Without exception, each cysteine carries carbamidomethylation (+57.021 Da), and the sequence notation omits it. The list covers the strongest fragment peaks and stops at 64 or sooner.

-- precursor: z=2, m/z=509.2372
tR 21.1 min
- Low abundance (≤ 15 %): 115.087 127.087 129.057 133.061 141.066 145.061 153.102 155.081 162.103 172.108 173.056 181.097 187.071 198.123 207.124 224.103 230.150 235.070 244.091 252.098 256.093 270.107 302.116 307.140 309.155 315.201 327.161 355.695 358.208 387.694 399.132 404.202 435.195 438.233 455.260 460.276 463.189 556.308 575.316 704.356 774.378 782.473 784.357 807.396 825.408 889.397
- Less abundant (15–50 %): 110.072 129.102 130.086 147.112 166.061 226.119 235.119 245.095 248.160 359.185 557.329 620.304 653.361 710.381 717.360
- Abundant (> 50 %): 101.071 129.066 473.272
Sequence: GADGPM[+15.9949]PQTK, 0.99
Mods: oxidation on M6
Theoretical neutral mass: 1016.4597 Da
Precursor error: +0.1 ppm
Intensity explained: 69%
Backbone bonds with an ion: 7 of 9
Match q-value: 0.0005
Specificity: one end was not made by the enzyme
Residues whose order the peaks leave open: G1-A2, P7-Q8
Interpreted peaks: 101.071: a2 | 127.087: internal GP-28 | 129.066: b2 | 129.102: y1-18 | 130.086: y1-17 | 145.061: internal DG-28 | 147.112: y1 | 155.081: internal GP | 173.056: internal DG | 187.071: internal AD | 198.123: internal PQ-28 | 226.119: internal PQ | 230.150: y2-18 | 244.091: b3 | 245.095: internal PM[+15.9949] | 248.160: y2 | 270.107: internal DGP | 302.116: internal GPM[+15.9949] | 355.695: y7-64(2+) | 358.208: y3-18 | 359.185: y6(2+) | 387.694: y7(2+) | 455.260: y4-18 | 473.272: y4 | 556.308: y5-64 | 620.304: y5 | 653.361: y6-64 | 710.381: y7-64 | 717.360: y6 | 774.378: y7 | 825.408: y8-64 | 889.397: y8

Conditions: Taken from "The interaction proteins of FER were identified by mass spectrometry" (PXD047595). This sample is of Arabidopsis thaliana origin. Proteolytic enzyme: trypsin. MS instrument: Q Exactive Plus | fragmentation: HCD.